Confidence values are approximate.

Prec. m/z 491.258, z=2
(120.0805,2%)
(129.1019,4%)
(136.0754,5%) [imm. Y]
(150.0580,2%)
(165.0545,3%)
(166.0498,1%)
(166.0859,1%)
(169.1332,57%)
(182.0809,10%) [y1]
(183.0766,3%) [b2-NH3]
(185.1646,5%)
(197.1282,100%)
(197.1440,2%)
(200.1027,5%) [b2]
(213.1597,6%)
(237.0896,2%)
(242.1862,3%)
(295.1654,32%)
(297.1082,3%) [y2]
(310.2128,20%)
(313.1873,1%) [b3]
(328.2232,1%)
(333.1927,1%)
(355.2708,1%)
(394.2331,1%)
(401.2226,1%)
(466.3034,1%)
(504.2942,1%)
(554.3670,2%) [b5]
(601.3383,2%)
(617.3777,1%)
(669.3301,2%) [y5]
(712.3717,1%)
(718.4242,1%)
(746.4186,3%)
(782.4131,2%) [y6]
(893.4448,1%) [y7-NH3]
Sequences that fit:
* AQLKIMDY [toss-up, 55%]
* AQLKLMDY [long shot, 35%]
Precursor neutral mass: 980.501 Da

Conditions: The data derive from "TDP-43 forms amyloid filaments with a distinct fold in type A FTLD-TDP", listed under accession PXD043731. Species sampled: Homo sapiens. enzyme=chymotrypsin. Which instrument and fragmentation? Orbitrap Eclipse and HCD.